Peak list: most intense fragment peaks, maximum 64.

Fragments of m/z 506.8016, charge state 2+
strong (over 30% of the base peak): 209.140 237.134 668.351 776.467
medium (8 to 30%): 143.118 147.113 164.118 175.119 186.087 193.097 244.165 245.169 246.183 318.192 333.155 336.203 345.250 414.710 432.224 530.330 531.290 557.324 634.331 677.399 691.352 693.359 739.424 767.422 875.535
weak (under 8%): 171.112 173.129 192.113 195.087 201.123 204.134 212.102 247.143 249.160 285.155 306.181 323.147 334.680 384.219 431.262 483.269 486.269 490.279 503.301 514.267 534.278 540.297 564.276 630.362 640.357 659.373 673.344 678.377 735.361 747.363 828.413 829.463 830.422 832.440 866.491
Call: HVVFGQVVK [99%]
Precursor error: +2.1 ppm
Explained intensity: 66%
Bonds covered: 8 of 8
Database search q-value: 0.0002
Source protein: Peptidyl-prolyl cis-trans isomerase CYP18-4 (CYP18-4, Q42406)
Residues: 133-141
Order not fixed by the main ion series: none
Assigned peaks:
- y1, 147.113
- y2, 246.183
- y3, 345.250
- y5, 530.330
- y6, 677.399
- y7, 776.467
- y8, 875.535
- b2, 237.134
- b3, 336.203
- b4, 483.269
- b5, 540.297
- b6, 668.351
- b6^2, 334.680
- b7, 767.422
- b8, 866.491
- b3-18, 318.192
- a2, 209.140
- a6, 640.357
- a7, 739.424
- internal GQ, 186.087
- internal VF, 247.143
- internal GQV, 285.155
- internal FGQ, 333.155
- internal VFGQ, 432.224

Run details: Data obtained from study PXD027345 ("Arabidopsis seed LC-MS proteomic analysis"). organism=Arabidopsis thaliana. Sample details: strain: Columbia-0; material: germinating seeds; genotype: wild type; extract: total protein, chloroform/methanol precipitation, tryptic digest. Proteolytic enzyme: trypsin. Spectra were recorded on Q Exactive HF using HCD fragmentation.